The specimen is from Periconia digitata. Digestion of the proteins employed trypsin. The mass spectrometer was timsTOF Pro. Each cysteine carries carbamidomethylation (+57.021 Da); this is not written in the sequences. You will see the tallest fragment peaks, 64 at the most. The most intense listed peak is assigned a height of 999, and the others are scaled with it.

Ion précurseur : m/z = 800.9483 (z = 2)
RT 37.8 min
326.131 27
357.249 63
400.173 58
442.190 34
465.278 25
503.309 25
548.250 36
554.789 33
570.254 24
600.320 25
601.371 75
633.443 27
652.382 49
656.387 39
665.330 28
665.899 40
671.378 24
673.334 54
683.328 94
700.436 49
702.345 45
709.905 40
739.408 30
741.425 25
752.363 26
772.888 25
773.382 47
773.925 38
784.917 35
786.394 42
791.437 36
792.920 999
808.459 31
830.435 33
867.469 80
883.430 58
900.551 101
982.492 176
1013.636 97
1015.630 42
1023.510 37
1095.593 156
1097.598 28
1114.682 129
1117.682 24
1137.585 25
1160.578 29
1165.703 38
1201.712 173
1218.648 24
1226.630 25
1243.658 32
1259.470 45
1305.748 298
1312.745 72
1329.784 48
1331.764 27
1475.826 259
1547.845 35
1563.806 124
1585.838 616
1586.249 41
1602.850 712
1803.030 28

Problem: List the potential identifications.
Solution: EAAQSTLVTVLMPIK, probability 99%

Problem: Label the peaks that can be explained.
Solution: 357.249 y3, 601.371 y5, 700.436 y6, 900.551 y8, 1013.636 y9, 1114.682 y10, 1201.712 y11, 1329.784 y12, 1312.745 y12-NH3, 656.387 y12-H2O 2+, 570.254 b6-H2O, 683.328 b7-H2O, 1095.593 b11-H2O, 1226.630 b12-H2O